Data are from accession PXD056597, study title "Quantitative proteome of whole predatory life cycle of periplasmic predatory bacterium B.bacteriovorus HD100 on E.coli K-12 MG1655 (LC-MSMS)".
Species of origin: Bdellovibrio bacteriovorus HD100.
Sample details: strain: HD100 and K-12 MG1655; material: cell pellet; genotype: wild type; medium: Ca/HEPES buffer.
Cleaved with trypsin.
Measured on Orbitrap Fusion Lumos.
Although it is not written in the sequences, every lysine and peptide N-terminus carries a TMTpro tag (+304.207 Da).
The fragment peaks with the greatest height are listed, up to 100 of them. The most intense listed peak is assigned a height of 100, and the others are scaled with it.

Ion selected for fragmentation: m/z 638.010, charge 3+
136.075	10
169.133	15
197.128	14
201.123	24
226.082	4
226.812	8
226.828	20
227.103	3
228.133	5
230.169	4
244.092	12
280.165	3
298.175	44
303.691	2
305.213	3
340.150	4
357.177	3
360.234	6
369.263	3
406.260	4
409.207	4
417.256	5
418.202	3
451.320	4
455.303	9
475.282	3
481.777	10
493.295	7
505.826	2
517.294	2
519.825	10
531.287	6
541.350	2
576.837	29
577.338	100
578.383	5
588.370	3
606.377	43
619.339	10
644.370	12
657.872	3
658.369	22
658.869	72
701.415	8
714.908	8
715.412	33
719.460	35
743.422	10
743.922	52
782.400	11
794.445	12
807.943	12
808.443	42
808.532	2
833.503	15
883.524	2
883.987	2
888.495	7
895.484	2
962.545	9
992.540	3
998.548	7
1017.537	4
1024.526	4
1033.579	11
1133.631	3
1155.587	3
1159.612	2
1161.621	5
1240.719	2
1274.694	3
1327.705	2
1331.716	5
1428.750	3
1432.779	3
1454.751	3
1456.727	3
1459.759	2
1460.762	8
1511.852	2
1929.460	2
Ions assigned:
136.08  imm. Y
305.21  cleaved tag
406.26  a1
418.20  y3
531.29  y4
619.34  b3
644.37  y5
782.40  b4
888.50  y7
895.48  b5
1017.54  y8
1024.53  b6
1460.76  y12-H2O
Leading candidate: EQGYIEMLLLNER
Probability correct: 90%
Theoretical neutral mass: 1911.0096 Da; Share of listed intensity explained: 9%; Backbone bonds with an ion: 7 of 12; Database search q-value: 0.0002; Protein's organism: Bdellovibrio bacteriovorus; Measured neutral mass: 1911.008 Da